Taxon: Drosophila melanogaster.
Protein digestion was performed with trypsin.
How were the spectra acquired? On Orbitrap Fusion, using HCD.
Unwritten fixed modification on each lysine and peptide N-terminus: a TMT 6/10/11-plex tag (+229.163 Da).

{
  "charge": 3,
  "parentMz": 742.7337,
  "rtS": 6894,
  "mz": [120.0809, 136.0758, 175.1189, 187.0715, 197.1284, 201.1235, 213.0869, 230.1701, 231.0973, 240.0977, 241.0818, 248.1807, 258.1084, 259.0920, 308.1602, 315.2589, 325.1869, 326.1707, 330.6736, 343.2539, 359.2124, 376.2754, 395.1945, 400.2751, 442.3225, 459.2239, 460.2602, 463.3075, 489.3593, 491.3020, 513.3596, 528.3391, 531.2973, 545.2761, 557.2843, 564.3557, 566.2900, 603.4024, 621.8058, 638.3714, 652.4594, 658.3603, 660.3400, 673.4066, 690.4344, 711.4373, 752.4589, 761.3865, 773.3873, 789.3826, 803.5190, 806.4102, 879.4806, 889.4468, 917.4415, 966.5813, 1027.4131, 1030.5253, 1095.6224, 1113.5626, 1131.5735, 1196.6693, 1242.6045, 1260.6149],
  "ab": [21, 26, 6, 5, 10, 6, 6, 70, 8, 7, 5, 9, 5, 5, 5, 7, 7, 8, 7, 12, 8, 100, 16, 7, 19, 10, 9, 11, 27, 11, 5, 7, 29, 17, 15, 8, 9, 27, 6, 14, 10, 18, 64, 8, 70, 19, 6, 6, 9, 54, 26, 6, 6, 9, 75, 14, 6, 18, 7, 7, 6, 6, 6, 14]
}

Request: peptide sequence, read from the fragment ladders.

Precursor: m/z 742.7337; charge: 3+; neutral mass: 2225.179 Da.

y-ion ladder, read starting at the C-terminus, from H2O plus a proton (19.018):
y1 376.2754: +357.2576 = K(+229.16)
y2 489.3593: +113.0839 = L/I
y3 603.4024: +114.0431 = N
y4 690.4344: +87.0320 = S
y5 803.5190: +113.0846 = L/I
y6 966.5813: +163.0623 = Y
y7 1095.6224: +129.0411 = E
y8 1196.6693: +101.0469 = T
Going from the last y ion to the whole peptide (MH+): 1029.52 = a gap, left open

b ladder (N-terminus first), start = proton (1.007):
b1 359.2124: +358.2051 = E with the terminal +229.16
b2 460.2602: +101.0478 = T
b3 531.2973: +71.0371 = A
b4 660.3400: +129.0427 = E
b5 789.3826: +129.0426 = E
b6 917.4415: +128.0589 = Q
b7 1030.5253: +113.0838 = L/I
b8 1131.5735: +101.0482 = T
b9 1260.6149: +129.0414 = E

For the matched peptide, ETAEEQLTEYLSNLK, the calculated mass is 2225.183 Da. The steps do not tell L from I, so the letters chosen there are not shown by the ladders.

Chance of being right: 99%
Matched peaks: 136.08 imm. Y; 201.12 LS internal; 213.09 TE-18 internal; 230.17 intact tag; 231.10 TE internal; 240.10 EQ-18 internal; 241.08 EE-18 internal; 258.11 EQ internal; 259.09 EE internal; 359.21 b1; 376.28 y1; 460.26 b2; 489.36 y2; 531.30 b3; 603.40 y3; 660.34 b4; 673.41 y4-17; 690.43 y4; 761.39 a5; 789.38 b5; 803.52 y5; 889.45 a6; 917.44 b6; 966.58 y6; 1030.53 b7; 1095.62 y7; 1113.56 b8-18; 1131.57 b8; 1196.67 y8; 1242.60 b9-18; 1260.61 b9